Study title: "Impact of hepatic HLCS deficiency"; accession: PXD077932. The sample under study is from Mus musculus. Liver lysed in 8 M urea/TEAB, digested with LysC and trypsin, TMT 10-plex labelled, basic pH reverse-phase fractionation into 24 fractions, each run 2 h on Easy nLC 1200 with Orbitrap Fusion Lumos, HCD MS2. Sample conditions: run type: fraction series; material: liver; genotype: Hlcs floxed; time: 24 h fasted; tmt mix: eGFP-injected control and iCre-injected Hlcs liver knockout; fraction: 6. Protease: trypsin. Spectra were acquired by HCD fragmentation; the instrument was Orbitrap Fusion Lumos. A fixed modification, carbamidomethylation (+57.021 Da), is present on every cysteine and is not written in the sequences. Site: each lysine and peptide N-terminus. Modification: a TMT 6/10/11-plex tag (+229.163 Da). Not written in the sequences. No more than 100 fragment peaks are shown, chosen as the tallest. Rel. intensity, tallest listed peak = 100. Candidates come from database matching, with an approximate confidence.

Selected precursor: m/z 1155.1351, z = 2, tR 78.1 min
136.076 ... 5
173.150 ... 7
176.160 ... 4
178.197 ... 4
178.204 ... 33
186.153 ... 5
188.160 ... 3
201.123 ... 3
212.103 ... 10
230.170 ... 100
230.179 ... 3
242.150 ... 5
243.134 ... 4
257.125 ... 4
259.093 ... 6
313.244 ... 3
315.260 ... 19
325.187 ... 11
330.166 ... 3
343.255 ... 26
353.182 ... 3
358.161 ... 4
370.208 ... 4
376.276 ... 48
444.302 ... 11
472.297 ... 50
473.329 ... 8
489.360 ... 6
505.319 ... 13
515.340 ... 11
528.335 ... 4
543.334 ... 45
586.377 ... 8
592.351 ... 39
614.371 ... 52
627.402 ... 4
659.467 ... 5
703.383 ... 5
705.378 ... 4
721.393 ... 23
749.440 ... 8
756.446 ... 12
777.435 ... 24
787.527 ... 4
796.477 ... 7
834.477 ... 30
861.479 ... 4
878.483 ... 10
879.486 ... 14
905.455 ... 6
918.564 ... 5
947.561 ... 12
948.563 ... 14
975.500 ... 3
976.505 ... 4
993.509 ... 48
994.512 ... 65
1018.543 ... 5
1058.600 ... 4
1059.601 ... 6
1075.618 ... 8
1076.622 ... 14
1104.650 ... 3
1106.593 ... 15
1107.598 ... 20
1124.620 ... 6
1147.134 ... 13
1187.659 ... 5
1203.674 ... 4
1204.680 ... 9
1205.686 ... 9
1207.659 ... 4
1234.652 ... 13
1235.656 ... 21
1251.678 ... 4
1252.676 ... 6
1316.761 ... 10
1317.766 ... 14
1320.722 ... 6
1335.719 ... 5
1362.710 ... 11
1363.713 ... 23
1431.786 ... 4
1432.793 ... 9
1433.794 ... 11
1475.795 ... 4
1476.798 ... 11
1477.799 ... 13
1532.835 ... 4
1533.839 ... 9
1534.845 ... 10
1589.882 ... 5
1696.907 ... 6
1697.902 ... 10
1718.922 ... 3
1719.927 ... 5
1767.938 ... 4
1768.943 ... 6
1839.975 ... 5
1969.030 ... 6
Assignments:
y1+ 376.28
y2+ 505.32
y3+ 592.35
y4+ 721.39
y5+ 834.48
y6+ 947.56
y7+ 1075.62
y8+ 1203.67
y9+ 1316.76
y10+ 1431.79
y11+ 1532.84
b1+ 343.26
b2+ 472.30
b3+ 543.33
b4+ 614.37
b5+ 777.44
b6+ 878.48
b7+ 993.51
b8+ 1106.59
b9+ 1234.65
b10+ 1362.71
b11+ 1475.80
y4-H2O+ 703.38
y7-NH3+ 1058.60
b7-H2O+ 975.50
a1+ 315.26
a2+ 444.30
a3+ 515.34
a4+ 586.38
a5+ 749.44
int. LQ 242.15
int. LE 243.13
int. QQ 257.13
int. TDL 330.17
int. LQQ 370.21
imm. Y 136.08
cleaved tag 230.17
b7-H2O+ 13C 976.51
y7-NH3+ 13C 1059.60
b8+ 13C 1107.60
y9+ 13C 1317.77
Leading candidate: LEAAYTDLQQILESEK
Certainty: 99%
Runners-up: n/a
Molecular formula: C97[13C]8H171N21[15N]2O34 | Calculated mass: 2308.2568 Da | Share of listed intensity explained: 59% | Protein: Tubulin-specific chaperone A (Tbca, P48428) | Position in protein: 71-86 | Measured neutral mass: 2308.256 Da | Order not shown by the fragments: none